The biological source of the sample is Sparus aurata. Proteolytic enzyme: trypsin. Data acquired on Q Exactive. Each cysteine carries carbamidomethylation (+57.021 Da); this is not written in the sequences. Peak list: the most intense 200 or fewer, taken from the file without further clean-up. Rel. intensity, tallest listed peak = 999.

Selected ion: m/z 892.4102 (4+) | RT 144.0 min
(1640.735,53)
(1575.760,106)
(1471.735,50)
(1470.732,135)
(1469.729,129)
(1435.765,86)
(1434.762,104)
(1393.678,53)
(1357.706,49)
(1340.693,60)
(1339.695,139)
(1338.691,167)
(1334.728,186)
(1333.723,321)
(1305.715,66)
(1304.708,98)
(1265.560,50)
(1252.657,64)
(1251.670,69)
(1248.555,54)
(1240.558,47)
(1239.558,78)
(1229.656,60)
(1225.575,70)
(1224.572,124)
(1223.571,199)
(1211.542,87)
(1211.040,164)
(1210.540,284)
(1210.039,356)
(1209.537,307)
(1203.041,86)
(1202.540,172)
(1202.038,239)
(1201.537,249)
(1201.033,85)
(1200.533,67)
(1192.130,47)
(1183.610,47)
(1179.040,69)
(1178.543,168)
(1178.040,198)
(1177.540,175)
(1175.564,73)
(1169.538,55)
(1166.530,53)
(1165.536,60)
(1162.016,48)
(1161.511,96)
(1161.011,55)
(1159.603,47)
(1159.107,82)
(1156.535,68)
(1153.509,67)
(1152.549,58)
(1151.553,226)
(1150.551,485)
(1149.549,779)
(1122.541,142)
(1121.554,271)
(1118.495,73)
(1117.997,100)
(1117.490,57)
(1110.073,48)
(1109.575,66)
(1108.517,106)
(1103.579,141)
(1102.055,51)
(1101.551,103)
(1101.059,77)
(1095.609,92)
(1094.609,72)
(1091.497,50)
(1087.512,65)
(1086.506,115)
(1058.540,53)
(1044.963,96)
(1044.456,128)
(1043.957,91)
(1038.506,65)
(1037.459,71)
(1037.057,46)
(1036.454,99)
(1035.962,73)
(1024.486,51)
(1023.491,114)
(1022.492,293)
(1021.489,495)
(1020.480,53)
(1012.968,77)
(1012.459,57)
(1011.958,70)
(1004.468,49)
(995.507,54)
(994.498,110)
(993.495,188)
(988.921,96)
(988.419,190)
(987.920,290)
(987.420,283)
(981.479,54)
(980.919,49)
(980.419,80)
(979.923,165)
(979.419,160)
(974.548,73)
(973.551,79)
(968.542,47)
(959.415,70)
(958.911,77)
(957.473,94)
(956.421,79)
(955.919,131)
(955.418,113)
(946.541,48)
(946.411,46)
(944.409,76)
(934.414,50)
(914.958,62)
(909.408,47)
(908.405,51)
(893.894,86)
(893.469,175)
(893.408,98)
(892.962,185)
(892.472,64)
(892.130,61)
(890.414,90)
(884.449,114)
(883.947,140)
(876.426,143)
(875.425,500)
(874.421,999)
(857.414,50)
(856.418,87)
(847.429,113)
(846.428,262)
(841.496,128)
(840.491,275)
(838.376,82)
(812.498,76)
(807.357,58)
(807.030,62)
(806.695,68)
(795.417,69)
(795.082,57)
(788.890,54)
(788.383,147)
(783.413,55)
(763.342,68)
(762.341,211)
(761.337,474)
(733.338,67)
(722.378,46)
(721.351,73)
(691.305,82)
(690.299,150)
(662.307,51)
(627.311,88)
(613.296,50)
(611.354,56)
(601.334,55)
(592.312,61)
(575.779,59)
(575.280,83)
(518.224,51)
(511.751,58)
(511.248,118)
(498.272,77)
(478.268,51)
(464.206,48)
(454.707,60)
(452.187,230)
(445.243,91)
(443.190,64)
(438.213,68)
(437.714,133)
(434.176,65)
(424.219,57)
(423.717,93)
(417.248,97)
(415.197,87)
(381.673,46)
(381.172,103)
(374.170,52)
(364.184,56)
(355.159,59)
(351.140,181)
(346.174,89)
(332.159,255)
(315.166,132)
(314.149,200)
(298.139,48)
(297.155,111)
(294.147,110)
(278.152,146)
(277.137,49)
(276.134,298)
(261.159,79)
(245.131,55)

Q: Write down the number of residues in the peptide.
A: 30 residues long.

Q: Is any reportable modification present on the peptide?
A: Modified: yes (oxidation on M15).

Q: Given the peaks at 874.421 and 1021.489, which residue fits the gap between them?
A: Observed difference: 147.068. Matching residue: phenylalanine (F). Residue mass: 147.068.

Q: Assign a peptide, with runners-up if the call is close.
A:
1) FRCPEALFQPSFLGM[Oxidation]ESCGIHETTYNSIMK (0.99)

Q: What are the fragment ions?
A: int(IM) (245.131), int(LF) (261.159), int(FQ) (276.134), int(FQ) M+1 (277.137), y2 (278.152), int(NSI-H2O) (297.155), int(PEA) (298.139), int(PSF-H2O) (314.149), int(NSI) (315.166), int(PSF) (332.159), b6++ (381.172), b6++ M+1 (381.673), b7++ (437.714), b7++ M+1 (438.213), int(PSFL) (445.243), b3 (464.206), y4 (478.268), b8++ (511.248), b8++ M+1 (511.751), b9++ (575.280), b9++ M+1 (575.779), y5 (592.312), a5 (662.307), b5 (690.299), b5 M+1 (691.305), a6 (733.338), b6 (761.337), b6 M+1 (762.341), b6 M+2 (763.342), b13-H2O++ (788.383), b13-H2O++ M+1 (788.890), y21+++ (806.695), y21+++ M+1 (807.030), a7 (846.428), a7 M+1 (847.429), y7 (856.418), y7 M+1 (857.414), b7 (874.421), b7 M+1 (875.425), b7 M+2 (876.426), b15-H2O++ (890.414), y17-CH4SO++ (955.418), y17-CH4SO++ M+1 (955.919), y17-CH4SO++ M+2 (956.421), y8 (957.473), y16++ (958.911), y16++ M+1 (959.415), y17++ (987.420), y17++ M+1 (987.920), y17++ M+2 (988.419), y17++ M+3 (988.921), a8 (993.495), a8 M+1 (994.498), a8 M+2 (995.507), b8-NH3 (1004.468), y18-CH4SO++ (1011.958), y18-CH4SO++ M+1 (1012.459), y18-CH4SO++ M+2 (1012.968), b8 (1021.489), b8 M+1 (1022.492), b8 M+2 (1023.491), b8 M+3 (1024.486), y18++ (1043.957), y18++ M+1 (1044.456), y18++ M+2 (1044.963), y9 (1086.506), y9 M+1 (1087.512), y19++ (1117.490), y19++ M+1 (1117.997), y19++ M+2 (1118.495), a9 (1121.554), b9 (1149.549), b9 M+1 (1150.551), b9 M+2 (1151.553), b9 M+3 (1152.549), y20++ (1161.011), y20++ M+1 (1161.511), y20++ M+2 (1162.016), y21-CH4SO++ (1177.540), y21-CH4SO++ M+1 (1178.040), y21-CH4SO++ M+2 (1178.543), y21-CH4SO++ M+3 (1179.040), y21-H2O++ (1200.533), y21-H2O++ M+1 (1201.033), y21++ (1209.537), y21++ M+1 (1210.039), y21++ M+2 (1210.540), y21++ M+3 (1211.040), y10 (1223.571), y10 M+1 (1224.572), y10 M+2 (1225.575), y12 (1393.678), b13-H2O (1575.760), y14 (1640.735)